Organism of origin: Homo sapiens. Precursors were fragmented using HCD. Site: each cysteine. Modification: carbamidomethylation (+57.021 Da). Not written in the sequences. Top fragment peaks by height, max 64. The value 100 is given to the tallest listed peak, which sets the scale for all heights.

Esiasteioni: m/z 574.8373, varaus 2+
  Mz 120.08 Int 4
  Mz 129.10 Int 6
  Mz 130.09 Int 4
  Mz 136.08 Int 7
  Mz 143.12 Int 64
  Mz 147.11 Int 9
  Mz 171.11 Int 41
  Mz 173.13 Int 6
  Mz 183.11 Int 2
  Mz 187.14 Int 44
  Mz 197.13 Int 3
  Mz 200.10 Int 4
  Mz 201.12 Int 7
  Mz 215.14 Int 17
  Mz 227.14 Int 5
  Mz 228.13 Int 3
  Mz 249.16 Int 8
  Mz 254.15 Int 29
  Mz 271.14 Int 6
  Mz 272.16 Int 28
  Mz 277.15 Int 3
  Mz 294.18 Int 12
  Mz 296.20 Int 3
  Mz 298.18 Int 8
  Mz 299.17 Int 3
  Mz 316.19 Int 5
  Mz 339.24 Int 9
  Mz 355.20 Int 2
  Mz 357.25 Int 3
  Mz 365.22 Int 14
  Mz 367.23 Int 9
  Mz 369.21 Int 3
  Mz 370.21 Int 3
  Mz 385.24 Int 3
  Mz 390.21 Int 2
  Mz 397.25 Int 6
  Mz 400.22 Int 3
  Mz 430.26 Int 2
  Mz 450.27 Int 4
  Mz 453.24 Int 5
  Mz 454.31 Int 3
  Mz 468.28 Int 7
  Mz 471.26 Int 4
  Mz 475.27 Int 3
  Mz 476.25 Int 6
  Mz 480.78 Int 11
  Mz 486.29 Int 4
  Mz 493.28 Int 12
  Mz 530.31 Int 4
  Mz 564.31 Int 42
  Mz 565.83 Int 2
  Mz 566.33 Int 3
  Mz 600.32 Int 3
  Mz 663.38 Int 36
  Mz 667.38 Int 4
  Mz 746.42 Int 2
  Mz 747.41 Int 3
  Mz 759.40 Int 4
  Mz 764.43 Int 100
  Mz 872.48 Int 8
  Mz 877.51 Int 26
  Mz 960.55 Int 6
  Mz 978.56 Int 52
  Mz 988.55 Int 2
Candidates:
  AVTLTVAQAFK - 99%
PTMs: none; Monoisotopic mass: 1147.6601 Da; Mass error: -0.1 ppm; Intensity explained: 89%; Protein's organism: Homo sapiens; Order taken from the database: A1-V2
Interpreted peaks:
y7: 764.43
a2: 143.12
y9: 978.56
int. TL-CO: 187.14
y5: 564.31
b2: 171.11
y6: 663.38
b3-H2O: 254.15
b3: 272.16
y8: 877.51
int. TL: 215.14
y3: 365.22
y2: 294.18
y4: 493.28
y9-H2O^2+: 480.78
b4-H2O: 367.23
y1: 147.11
int. TLT-H2O: 298.18
int. VT: 201.12
b5-H2O: 468.28
y4-NH3: 476.25
y9-H2O: 960.55
int. AQA: 271.14
int. VT-CO: 173.13
y1-H2O: 129.10
int. TLT: 316.19
int. AQ: 200.10
y1-NH3: 130.09
b5: 486.29
F immonium: 120.08
y10-H2O^2+: 530.31
int. VAQ: 299.17
int. TL-H2O: 197.13
y2-NH3: 277.15
int. VAQA: 370.21
precursor-H2O^2+ M+1: 566.33
y4-H2O: 475.27
b4: 385.24
y7-NH3: 747.41
a4: 357.25
int. TVAQ: 400.22
int. VT-H2O: 183.11
precursor-H2O^2+: 565.83
y7-H2O: 746.42
y8-H2O^2+: 430.26